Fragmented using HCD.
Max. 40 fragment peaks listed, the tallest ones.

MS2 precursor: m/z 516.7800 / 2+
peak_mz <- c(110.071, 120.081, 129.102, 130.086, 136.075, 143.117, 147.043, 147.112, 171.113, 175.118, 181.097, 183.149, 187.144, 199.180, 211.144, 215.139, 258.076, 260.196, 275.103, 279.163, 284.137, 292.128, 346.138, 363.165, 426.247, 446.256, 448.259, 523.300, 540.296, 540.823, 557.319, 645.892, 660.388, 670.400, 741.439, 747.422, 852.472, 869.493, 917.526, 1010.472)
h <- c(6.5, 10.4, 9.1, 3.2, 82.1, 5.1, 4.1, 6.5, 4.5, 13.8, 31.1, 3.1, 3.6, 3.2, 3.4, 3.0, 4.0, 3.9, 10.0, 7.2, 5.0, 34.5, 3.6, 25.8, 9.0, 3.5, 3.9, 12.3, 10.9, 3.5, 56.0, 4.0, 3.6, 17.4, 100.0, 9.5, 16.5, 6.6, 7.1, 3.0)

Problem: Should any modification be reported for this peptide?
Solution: Modifications to report: none.

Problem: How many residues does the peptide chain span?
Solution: 8 residues long.

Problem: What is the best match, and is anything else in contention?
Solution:
1. YQALPWVR (prob. 0.90)

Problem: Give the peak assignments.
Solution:
| m/z | ion |
|---|---|
| 136.075 | Y immonium |
| 175.118 | y1 |
| 183.149 | internal LP-CO |
| 211.144 | internal LP |
| 275.103 | b2-NH3 |
| 279.163 | y4^2 |
| 284.137 | internal PW |
| 292.128 | b2 |
| 346.138 | b3-NH3 |
| 363.165 | b3 |
| 540.296 | y4-NH3 |
| 557.319 | y4 |
| 670.400 | y5 |
| 741.439 | y6 |
| 852.472 | y7-NH3 |
| 869.493 | y7 |

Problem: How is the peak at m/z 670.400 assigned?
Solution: Ion y5 is the peak at m/z 670.400: the last 5 residues (LPWVR), charge 1+.

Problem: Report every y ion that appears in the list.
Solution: y1, y4, y5, y6 and y7.

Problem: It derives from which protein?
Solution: AP-1 complex subunit mu-2 (AP1M2, Q9Y6Q5), residues 403 to 410 (shared; other genes: 1).

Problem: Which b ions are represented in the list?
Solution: b2 and b3.